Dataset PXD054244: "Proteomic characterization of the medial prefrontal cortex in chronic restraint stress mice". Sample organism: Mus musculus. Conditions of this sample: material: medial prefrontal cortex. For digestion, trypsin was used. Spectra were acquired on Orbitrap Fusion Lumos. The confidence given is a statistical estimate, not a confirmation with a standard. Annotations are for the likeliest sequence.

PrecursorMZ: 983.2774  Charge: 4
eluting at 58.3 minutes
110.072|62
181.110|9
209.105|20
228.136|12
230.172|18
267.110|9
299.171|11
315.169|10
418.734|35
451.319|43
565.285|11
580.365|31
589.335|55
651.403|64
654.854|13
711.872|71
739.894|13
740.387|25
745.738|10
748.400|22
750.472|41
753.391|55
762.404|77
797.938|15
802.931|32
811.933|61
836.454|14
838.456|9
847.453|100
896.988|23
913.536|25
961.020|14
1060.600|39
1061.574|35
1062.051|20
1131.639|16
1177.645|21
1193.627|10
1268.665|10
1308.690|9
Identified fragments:
ion	m/z
y1	451.319
y2	580.365
y3	651.403
y4	750.472
y5	913.536
y6	1060.600
y7	1131.639
b4	836.454
b4^2	418.734
b7	1177.645
b7^2	589.335
b8	1308.690
b8^2	654.854
b9^2	711.872
b10^2	762.404
b11^2	811.933
b12^2	847.453
b13^2	896.988
b14^2	961.020
b10-H2O^2	753.391
b11-H2O^2	802.931
b12-H2O^2	838.456
HA-CO internal	181.110
HA internal	209.105
VQ internal	228.136
EH internal	267.110
AVQ internal	299.171
NTV internal	315.169
immonium H	110.072
Likeliest peptide: [TMTpro]-YRPDLIDMNTVAVQSNLANLEHAFYVAEK[TMTpro]
Match confidence: confident
Other contenders: -
Molecular formula: C164[13C]14H279N41[15N]4O52S
Bonds covered: 16 of 28
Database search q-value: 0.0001
Species: Mus musculus